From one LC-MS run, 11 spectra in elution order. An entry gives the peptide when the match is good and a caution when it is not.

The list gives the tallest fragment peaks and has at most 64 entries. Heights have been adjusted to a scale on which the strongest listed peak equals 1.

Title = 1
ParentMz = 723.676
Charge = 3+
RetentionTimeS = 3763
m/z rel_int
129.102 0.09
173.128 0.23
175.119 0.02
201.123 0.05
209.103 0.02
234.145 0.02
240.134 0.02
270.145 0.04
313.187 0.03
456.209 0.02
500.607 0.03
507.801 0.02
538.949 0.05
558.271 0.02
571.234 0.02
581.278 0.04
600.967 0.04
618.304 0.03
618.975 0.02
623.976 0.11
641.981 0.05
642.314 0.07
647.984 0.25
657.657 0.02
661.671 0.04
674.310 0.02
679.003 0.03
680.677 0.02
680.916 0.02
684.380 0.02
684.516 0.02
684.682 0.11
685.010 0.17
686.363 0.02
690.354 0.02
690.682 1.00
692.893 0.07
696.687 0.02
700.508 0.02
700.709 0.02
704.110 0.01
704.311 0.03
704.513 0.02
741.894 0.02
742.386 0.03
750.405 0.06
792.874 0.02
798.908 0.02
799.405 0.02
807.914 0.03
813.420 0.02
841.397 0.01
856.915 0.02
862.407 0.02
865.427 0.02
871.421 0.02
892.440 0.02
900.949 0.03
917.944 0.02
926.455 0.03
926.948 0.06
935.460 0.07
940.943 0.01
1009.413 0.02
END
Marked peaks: [(690.682, "p-H3PO4^3"), (173.128, "a2"), (129.102, "y1-H2O"), (935.460, "y16-H3PO4^2"), (692.893, "y11^2"), (750.405, "y12^2"), (201.123, "b2"), (270.145, "b3-H3PO4"), (600.967, "y15^3"), (807.914, "y13^2"), (900.949, "y15^2"), (507.801, "y8^2"), (684.380, "y11-NH3^2"), (865.427, "y14^2"), (856.915, "y14-NH3^2"), (799.405, "y13-NH3^2"), (741.894, "y12-NH3^2"), (456.209, "b5-H3PO4"), (892.440, "y15-NH3^2"), (571.234, "b6-H3PO4"), (798.908, "y13-H2O^2")]
Peptide candidates:
1. SIS[Phospho]ADDDLQESSRRPQRK selected as M+1 | high, 90%

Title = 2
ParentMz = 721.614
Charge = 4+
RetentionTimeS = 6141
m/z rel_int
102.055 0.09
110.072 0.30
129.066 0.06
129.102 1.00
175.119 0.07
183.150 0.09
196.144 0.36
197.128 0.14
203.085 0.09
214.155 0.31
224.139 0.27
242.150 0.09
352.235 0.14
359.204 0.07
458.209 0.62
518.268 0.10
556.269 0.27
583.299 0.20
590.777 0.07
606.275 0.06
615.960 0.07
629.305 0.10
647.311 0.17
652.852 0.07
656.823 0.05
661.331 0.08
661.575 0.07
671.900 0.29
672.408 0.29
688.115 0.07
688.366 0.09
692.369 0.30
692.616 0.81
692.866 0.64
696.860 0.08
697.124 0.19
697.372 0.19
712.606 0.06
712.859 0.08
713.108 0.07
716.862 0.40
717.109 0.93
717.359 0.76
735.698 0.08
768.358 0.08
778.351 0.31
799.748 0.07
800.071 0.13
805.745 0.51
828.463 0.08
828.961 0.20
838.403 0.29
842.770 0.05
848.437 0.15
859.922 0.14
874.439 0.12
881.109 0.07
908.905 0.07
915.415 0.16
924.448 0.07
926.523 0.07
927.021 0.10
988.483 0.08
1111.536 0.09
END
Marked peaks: [(717.109, "p-NH3^4"), (717.359, "p-NH3^4 13C"), (458.209, "y7^2"), (716.862, "p-H2O^4"), (214.155, "a2"), (778.351, "y6"), (110.072, "immonium H"), (838.403, "y21^3"), (224.139, "b2-H2O"), (556.269, "y9^2"), (647.311, "y5"), (915.415, "y7"), (859.922, "y15-H3PO4^2"), (197.128, "int(PV)"), (352.235, "b3-H2O"), (874.439, "b22^3"), (518.268, "y4"), (629.305, "y5-H2O"), (102.055, "immonium E"), (1111.536, "y9"), (242.150, "b2"), (988.483, "y17-H3PO4^2"), (768.358, "y19^3"), (881.109, "y22^3"), (908.905, "y15^2"), (924.448, "y16-H3PO4^2"), (590.777, "y10-H3PO4^2"), (175.119, "y1"), (606.275, "y15^3")]
Peptide candidates:
1. QIKPLTQKEPVRADS[Phospho]PVHMEQQSR selected as M+1 | high, 95%

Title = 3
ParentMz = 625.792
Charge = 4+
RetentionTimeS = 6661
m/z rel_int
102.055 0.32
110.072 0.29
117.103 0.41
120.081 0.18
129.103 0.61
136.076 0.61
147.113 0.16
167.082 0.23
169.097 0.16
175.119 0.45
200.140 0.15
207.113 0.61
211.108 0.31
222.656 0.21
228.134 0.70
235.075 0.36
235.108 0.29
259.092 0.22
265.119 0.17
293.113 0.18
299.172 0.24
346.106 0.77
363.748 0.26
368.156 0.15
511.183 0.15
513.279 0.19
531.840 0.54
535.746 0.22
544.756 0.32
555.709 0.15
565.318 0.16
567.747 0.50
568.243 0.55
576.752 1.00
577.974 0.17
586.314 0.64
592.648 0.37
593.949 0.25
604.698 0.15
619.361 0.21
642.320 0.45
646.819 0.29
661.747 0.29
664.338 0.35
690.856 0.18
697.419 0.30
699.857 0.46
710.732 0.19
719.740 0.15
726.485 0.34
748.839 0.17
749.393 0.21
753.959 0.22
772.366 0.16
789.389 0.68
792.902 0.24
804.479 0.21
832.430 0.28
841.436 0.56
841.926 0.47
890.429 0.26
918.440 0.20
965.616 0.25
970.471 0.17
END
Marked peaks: [(228.134, "b2"), (789.389, "y14-H2O^2"), (586.314, "y10^2"), (136.076, "immonium Y"), (841.436, "y16-H3PO4^2"), (699.857, "y13-H3PO4^2"), (175.119, "y1"), (664.338, "y12-H3PO4^2"), (102.055, "immonium E"), (211.108, "b2-NH3"), (890.429, "y16^2"), (593.949, "y16^3"), (299.172, "b3"), (792.902, "y15-H3PO4^2"), (222.656, "y3^2"), (749.393, "y14-H3PO4^2"), (748.839, "y13^2"), (970.471, "y18-H3PO4^2"), (200.140, "a2")]
Peptide candidates:
1. VQAYEEPSVASS[Phospho]PNGKESDLRR selected as M+1 | moderate, 70%
2. VQAYEEPSVAS[Phospho]SPNGKESDLRR selected as M+1 | very low, 25%

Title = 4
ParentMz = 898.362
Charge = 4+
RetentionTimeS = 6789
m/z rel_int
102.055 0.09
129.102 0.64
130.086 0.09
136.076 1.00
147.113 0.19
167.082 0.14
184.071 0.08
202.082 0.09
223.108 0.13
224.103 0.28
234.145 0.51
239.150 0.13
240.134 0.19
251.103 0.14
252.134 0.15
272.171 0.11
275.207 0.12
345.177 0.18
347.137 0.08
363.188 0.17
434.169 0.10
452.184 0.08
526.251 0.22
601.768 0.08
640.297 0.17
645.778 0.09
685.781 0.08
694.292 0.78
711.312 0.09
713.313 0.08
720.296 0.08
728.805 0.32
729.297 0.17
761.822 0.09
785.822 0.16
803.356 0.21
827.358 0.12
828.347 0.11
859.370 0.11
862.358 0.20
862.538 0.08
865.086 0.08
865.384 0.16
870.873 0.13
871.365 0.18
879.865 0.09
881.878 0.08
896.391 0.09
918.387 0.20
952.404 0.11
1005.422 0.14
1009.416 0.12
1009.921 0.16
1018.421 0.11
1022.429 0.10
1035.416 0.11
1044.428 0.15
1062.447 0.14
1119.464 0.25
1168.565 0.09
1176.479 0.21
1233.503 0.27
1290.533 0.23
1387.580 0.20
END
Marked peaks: [(136.076, "immonium Y"), (694.292, "y14^2"), (129.102, "y1-H2O"), (234.145, "y2"), (728.805, "y15-H2O^2"), (1233.503, "y12"), (1119.464, "y10"), (1290.533, "y13"), (526.251, "y4"), (1176.479, "y11"), (803.356, "y6"), (918.387, "y7"), (1387.580, "y14"), (862.358, "b25^3"), (147.113, "y1"), (240.134, "b2-NH3"), (345.177, "y3-H2O"), (363.188, "y3"), (640.297, "y5"), (729.297, "y15-NH3^2"), (1009.921, "b18-H3PO4^2 13C"), (785.822, "y16-H2O^2"), (1044.428, "y9-H2O"), (251.103, "int(YS)"), (1062.447, "y9"), (1005.422, "y8"), (223.108, "int(YS-CO)"), (239.150, "b2-H2O"), (870.873, "b16-H3PO4^2"), (1009.416, "b18-H3PO4^2"), (827.358, "b15-H3PO4^2"), (952.404, "b17-H3PO4^2"), (434.169, "b11^3"), (102.055, "immonium E"), (896.391, "b8-NH3"), (645.778, "y13^2"), (130.086, "y1-NH3"), (202.082, "int(SN)"), (711.312, "b6-NH3"), (601.768, "b11-H3PO4^2"), (685.781, "y14-NH3^2"), (184.071, "int(SN-H2O)")]
Peptide candidates:
1. QKGYNHGQGS[Phospho]YSYSNSYNSPGGGGGSDYNYESK selected as M+1 | low, 60%
2. QKGYNHGQGSYS[Phospho]YSNSYNSPGGGGGSDYNYESK selected as M+1 | very low, 15%
3. QKGYNHGQGSYSYS[Phospho]NSYNSPGGGGGSDYNYESK selected as M+1 | very low, 15%

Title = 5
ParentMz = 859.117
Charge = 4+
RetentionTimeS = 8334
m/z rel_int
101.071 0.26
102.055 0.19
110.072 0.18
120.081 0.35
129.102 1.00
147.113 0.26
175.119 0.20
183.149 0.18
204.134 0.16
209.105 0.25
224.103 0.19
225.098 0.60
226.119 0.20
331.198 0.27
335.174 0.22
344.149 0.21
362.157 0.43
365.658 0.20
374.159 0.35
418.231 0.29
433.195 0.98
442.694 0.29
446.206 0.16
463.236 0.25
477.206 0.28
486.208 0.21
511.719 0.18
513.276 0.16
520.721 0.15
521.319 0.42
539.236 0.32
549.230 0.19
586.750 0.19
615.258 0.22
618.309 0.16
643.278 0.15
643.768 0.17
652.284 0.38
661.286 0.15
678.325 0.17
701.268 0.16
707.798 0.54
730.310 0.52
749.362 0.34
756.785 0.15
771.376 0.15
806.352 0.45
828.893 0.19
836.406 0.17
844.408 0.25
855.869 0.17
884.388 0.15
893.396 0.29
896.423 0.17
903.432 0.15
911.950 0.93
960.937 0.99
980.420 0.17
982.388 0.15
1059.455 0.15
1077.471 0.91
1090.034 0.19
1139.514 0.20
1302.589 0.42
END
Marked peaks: [(129.102, "y1-H2O"), (960.937, "y17^2"), (433.195, "b4"), (911.950, "y17-H3PO4^2"), (1077.471, "y10"), (225.098, "b2"), (707.798, "b16-H3PO4^2"), (730.310, "b7-H3PO4"), (806.352, "y7"), (362.157, "b3"), (1302.589, "y12"), (539.236, "y10^2"), (442.694, "b9-H3PO4^2"), (147.113, "y1"), (101.071, "immonium Q"), (463.236, "y4"), (209.105, "int(HA)"), (335.174, "y3"), (615.258, "b14-H3PO4^2"), (486.208, "b10-H3PO4^2"), (344.149, "b3-H2O"), (226.119, "int(QP)"), (365.658, "b7-H3PO4^2"), (586.750, "b13-H3PO4^2"), (1090.034, "y22-H3PO4^2"), (110.072, "immonium H"), (855.869, "y15^2"), (643.768, "b15-H3PO4^2"), (980.420, "y9"), (204.134, "y2"), (446.206, "y4-NH3"), (661.286, "b6"), (1059.455, "y10-H2O"), (643.278, "b6-H2O"), (884.388, "b9-H3PO4"), (756.785, "b16^2")]
Peptide candidates:
1. SHHAPMS[Phospho]PGSSGGGGQPLART[Phospho]PQPSSPMDQMGK selected as M+1 | very high, 98%

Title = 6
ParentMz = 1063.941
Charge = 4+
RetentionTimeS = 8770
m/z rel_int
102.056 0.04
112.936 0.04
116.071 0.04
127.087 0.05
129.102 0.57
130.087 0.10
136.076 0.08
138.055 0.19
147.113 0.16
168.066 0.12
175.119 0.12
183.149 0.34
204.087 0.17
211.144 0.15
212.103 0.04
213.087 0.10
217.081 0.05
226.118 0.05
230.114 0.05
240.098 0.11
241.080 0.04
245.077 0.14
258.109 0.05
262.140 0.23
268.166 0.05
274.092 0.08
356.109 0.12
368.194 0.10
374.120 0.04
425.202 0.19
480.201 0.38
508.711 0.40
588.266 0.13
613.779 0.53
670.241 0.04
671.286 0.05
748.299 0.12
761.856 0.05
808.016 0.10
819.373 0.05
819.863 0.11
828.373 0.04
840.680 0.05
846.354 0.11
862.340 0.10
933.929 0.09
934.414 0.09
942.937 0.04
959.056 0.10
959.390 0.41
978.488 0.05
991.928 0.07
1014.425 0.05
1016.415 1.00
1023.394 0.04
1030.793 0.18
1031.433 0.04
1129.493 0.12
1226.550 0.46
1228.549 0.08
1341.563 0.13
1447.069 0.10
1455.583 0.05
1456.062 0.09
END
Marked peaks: [(1016.415, "y8"), (129.102, "y1-H2O"), (613.779, "y10^2"), (1226.550, "y10"), (959.390, "y7"), (508.711, "y8^2"), (480.201, "y7^2"), (183.149, "int(PL-CO)"), (262.140, "y2"), (425.202, "y3"), (147.113, "y1"), (211.144, "int(PL)"), (245.077, "int(ED)"), (588.266, "y4"), (1341.563, "y11"), (1129.493, "y9"), (356.109, "int(DEE-H2O)"), (748.299, "y5"), (846.354, "b24^3"), (240.098, "b2-H2O"), (862.340, "y6"), (213.087, "int(DP)"), (130.087, "y1-NH3"), (368.194, "b3-H2O"), (1447.069, "b27-NH3^2"), (933.929, "b18-H3PO4^2"), (136.076, "immonium Y"), (268.166, "int(PLG)"), (819.373, "b16-H3PO4^2"), (217.081, "int(DT)"), (1455.583, "b27^2"), (230.114, "a2"), (671.286, "y11^2"), (258.109, "b2"), (761.856, "b15-H3PO4^2"), (1031.433, "b19-NH3^2"), (212.103, "int(PN)"), (374.120, "int(DEE)"), (241.080, "b2-NH3"), (102.056, "immonium E")]
Peptide candidates:
1. QEKPVNGEDKGDS[Phospho]GVDTQNSEGNADEEDPLGPNC[Carbamidomethyl]YYDK selected as M+2 | moderate, 75%
2. QEKPVNGEDKGDSGVDTQNS[Phospho]EGNADEEDPLGPNC[Carbamidomethyl]YYDK selected as M+2 | very low, 10%

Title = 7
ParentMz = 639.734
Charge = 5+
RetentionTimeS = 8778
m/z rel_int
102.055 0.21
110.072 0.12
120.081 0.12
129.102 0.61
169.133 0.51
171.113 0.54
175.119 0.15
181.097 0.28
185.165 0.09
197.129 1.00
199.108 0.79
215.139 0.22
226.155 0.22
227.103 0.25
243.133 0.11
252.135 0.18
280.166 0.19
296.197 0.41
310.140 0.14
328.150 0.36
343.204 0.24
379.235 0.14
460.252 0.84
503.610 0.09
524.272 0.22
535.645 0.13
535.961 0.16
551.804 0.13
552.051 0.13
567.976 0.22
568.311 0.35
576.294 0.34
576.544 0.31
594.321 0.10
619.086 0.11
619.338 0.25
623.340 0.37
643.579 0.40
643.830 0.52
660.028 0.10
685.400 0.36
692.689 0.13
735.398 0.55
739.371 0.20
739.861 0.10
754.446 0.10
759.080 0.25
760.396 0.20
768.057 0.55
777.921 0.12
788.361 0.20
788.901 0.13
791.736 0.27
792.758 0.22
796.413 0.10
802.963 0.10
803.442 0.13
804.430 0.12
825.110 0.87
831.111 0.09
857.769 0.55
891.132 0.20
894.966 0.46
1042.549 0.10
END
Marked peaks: [(460.252, "y4"), (199.108, "b2"), (857.769, "y23^3"), (171.113, "a2"), (296.197, "int(PVV)"), (623.340, "b6"), (328.150, "b3"), (685.400, "y6"), (181.097, "b2-H2O"), (343.204, "y6^2"), (524.272, "b5"), (102.055, "immonium E"), (175.119, "y1"), (310.140, "b3-H2O")]
Peptide candidates:
1. TPEPVVPT[Phospho]APELRPSTSTDRPVTPKPTSR selected as M+1 | very low, 20%
2. TPEPVVPTAPELRPS[Phospho]TSTDRPVTPKPTSR selected as M+1 | very low, 20%
3. TPEPVVPTAPELRPSTS[Phospho]TDRPVTPKPTSR selected as M+1 | very low, 15%
4. TPEPVVPTAPELRPSTSTDRPVT[Phospho]PKPTSR selected as M+1 | very low, 15%

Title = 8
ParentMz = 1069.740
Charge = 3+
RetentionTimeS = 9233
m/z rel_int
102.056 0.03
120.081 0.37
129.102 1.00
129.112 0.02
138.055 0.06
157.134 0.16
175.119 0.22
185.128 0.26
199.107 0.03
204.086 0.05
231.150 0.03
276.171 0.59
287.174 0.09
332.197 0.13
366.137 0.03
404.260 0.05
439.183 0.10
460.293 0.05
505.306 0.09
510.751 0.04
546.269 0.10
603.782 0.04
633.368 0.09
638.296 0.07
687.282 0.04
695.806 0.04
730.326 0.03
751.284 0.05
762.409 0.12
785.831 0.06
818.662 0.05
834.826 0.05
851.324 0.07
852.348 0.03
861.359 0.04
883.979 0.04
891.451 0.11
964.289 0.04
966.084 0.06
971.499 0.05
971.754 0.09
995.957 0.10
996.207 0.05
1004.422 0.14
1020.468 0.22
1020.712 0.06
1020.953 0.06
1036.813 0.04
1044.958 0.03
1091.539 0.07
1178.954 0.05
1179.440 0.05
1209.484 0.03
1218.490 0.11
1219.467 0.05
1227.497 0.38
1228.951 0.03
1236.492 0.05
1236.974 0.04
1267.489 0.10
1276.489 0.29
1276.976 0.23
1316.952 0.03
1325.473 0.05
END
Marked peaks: [(120.081, "immonium F"), (185.128, "b2"), (175.119, "y1"), (157.134, "a2"), (332.197, "b3"), (762.409, "y6"), (891.451, "y7"), (546.269, "y9^2"), (439.183, "int(PPED)"), (505.306, "y4"), (633.368, "y5"), (1091.539, "y9"), (638.296, "y11-H3PO4^2"), (404.260, "y3"), (460.293, "b4"), (1325.473, "y22-H3PO4^2"), (603.782, "y10^2"), (687.282, "y11^2"), (510.751, "y8^2"), (695.806, "y12-H3PO4^2"), (102.056, "immonium E"), (129.112, "immonium R")]
Peptide candidates:
1. ALFKPPEDS[Phospho]QDDES[Phospho]DS[Phospho]DAEEEQTTKR | moderate, 80%

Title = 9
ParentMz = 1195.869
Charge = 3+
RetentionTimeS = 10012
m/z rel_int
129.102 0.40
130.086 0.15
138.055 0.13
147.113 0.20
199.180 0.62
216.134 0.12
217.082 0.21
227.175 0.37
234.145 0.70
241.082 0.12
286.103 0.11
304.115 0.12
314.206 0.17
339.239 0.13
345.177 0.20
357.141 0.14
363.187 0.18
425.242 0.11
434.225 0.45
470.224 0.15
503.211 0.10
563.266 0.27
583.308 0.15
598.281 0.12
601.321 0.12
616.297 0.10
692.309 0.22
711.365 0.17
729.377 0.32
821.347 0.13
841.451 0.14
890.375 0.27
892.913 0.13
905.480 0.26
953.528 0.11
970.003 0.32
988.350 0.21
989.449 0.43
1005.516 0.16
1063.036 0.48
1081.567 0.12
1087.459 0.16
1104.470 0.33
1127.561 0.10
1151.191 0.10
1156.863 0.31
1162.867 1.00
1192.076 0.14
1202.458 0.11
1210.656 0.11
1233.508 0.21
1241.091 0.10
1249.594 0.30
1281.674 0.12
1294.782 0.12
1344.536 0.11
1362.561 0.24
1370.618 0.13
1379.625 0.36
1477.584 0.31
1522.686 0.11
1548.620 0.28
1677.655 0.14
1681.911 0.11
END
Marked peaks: [(1162.867, "p-H3PO4^3"), (234.145, "y2"), (199.180, "a2"), (1063.036, "b19^2"), (434.225, "y4"), (989.449, "y9-H3PO4"), (129.102, "y1-H2O"), (227.175, "b2"), (1379.625, "y24-H3PO4^2"), (1104.470, "y10-H3PO4"), (729.377, "b7"), (970.003, "b17^2"), (1477.584, "y13-H3PO4"), (1249.594, "b22^2"), (1548.620, "y14-H3PO4"), (890.375, "y8-H3PO4"), (563.266, "y5"), (905.480, "b16^2"), (1362.561, "y12-H3PO4"), (692.309, "y6"), (1233.508, "y11-H3PO4"), (217.082, "int(SE)"), (988.350, "y8"), (345.177, "y3-H2O"), (147.113, "y1"), (363.187, "y3"), (711.365, "b7-H2O"), (314.206, "b3"), (1005.516, "b18^2"), (583.308, "b6-H2O"), (130.086, "y1-NH3"), (1677.655, "y15-H3PO4"), (1192.076, "b21^2"), (841.451, "b15^2"), (821.347, "y7"), (339.239, "int(PLK)"), (216.134, "y2-H2O"), (304.115, "int(SES)"), (601.321, "b6"), (1294.782, "b12"), (425.242, "b4-H2O"), (1522.686, "y27-H3PO4^2"), (286.103, "int(SES-H2O)"), (1202.458, "y10"), (1681.911, "b15"), (1241.091, "b22-NH3^2"), (1127.561, "b20^2")]
Peptide candidates:
1. LLSESAQPLKKVEEEQEADEEDVS[Phospho]EEEAESK selected as M+1 | very high, 99%

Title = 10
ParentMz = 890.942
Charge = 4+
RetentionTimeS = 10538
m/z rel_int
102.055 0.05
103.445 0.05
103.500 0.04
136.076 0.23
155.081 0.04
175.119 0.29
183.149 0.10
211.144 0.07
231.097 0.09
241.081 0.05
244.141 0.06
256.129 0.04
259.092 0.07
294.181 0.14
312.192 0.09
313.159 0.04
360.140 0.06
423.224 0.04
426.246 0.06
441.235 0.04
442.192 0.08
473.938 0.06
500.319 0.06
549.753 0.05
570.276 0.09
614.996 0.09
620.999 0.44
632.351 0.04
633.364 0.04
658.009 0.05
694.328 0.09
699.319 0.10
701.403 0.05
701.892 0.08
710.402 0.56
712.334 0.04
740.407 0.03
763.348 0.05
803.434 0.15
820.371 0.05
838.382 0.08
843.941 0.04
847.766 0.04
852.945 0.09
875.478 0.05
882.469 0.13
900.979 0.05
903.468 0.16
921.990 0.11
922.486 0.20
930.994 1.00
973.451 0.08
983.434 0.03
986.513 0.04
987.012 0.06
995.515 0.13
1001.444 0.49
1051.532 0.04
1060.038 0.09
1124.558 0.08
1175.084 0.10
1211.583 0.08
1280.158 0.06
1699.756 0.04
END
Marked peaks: [(930.994, "y18^2"), (710.402, "y13^2"), (1001.444, "b9"), (620.999, "y18^3"), (175.119, "y1"), (136.076, "immonium Y"), (922.486, "y18-NH3^2"), (903.468, "b9-H3PO4"), (803.434, "y15^2"), (294.181, "int(PLT-H2O)"), (995.515, "y19^2"), (882.469, "y17^2"), (921.990, "y18-H2O^2"), (1175.084, "y22^2"), (183.149, "int(PL-CO)"), (699.319, "int(PLTEEE)"), (231.097, "int(TE)"), (1060.038, "y20^2"), (694.328, "b6"), (570.276, "int(PLTEE)"), (312.192, "int(PLT)"), (442.192, "int(PGTGE)"), (838.382, "b8"), (1124.558, "y21^2"), (973.451, "a9"), (1211.583, "b11"), (701.892, "y13-NH3^2"), (259.092, "int(EE)"), (211.144, "int(PL)"), (360.140, "int(TEE)"), (426.246, "b4-H3PO4"), (1280.158, "y24^2"), (987.012, "y19-NH3^2"), (473.938, "y13^3"), (244.141, "b2"), (102.055, "immonium E"), (241.081, "int(EE-H2O)"), (549.753, "b10^2"), (763.348, "b7-H2O"), (820.371, "b8-H2O"), (441.235, "int(PLTE)"), (1699.756, "b15"), (256.129, "int(PGT)"), (633.364, "y11^2"), (1051.532, "y20-NH3^2"), (155.081, "int(PG)"), (986.513, "y19-H2O^2"), (313.159, "b3-H3PO4"), (712.334, "b13-H2O^2"), (983.434, "b9-H2O"), (740.407, "b8-H3PO4")]
Peptide candidates:
1. RSS[Phospho]LGLSGYPLTEEEPGTGEPGPGGPYPRPLRR selected as M+1 | high, 85%
2. RS[Phospho]SLGLSGYPLTEEEPGTGEPGPGGPYPRPLRR selected as M+1 | very low, 10%

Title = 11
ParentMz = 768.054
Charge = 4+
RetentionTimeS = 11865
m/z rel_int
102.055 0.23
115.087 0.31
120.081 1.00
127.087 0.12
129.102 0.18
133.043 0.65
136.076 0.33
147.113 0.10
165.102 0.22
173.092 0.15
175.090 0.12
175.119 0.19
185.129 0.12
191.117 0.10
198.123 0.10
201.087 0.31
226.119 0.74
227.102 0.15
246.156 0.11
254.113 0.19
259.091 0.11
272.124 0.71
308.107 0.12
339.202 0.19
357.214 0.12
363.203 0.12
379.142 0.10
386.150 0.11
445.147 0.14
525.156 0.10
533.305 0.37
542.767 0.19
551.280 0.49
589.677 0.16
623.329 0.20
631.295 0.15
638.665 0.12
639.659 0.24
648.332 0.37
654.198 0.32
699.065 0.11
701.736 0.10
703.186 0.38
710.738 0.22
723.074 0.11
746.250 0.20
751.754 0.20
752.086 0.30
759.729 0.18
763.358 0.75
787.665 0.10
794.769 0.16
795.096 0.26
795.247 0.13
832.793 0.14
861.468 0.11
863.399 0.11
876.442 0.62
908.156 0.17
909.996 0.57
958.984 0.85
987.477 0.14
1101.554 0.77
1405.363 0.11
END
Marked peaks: [(120.081, "immonium F"), (1101.554, "y10"), (763.358, "y7"), (226.119, "int(PQ)"), (133.043, "immonium C(cam)"), (876.442, "y8"), (551.280, "y10^2"), (703.186, "b11^2"), (533.305, "y5"), (648.332, "y6"), (654.198, "b11-H3PO4^2"), (102.055, "immonium E"), (710.738, "b12-H3PO4^2"), (175.119, "y1"), (542.767, "y10-NH3^2"), (339.202, "int(PQL)"), (759.729, "b12^2"), (589.677, "b10-H3PO4^2"), (631.295, "y11^2"), (987.477, "y9-NH3"), (795.247, "b13^2"), (638.665, "b10^2"), (308.107, "int(FC[Carbamidomethyl])"), (175.090, "a2"), (185.129, "int(LA)"), (259.091, "int(EE)"), (1405.363, "b11"), (246.156, "y2"), (386.150, "int(C[Carbamidomethyl]PQ)"), (525.156, "b9-H3PO4^2"), (379.142, "int(AFC[Carbamidomethyl])"), (198.123, "int(PQ-CO)")]
Peptide candidates:
1. AMDNHS[Phospho]DS[Phospho]EEELAAFC[Carbamidomethyl]PQLDDSTVAR selected as M+1 | very high, 99%

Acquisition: Sample species: Homo sapiens. Experimental condition: health: multiple myeloma; strain: MM.1S; extract: phosphopeptide enrichment (Fe3+-IMAC). The peptides result from digestion with trypsin. The peptide ions were fragmented by HCD; the mass spectrometer was Q Exactive Plus.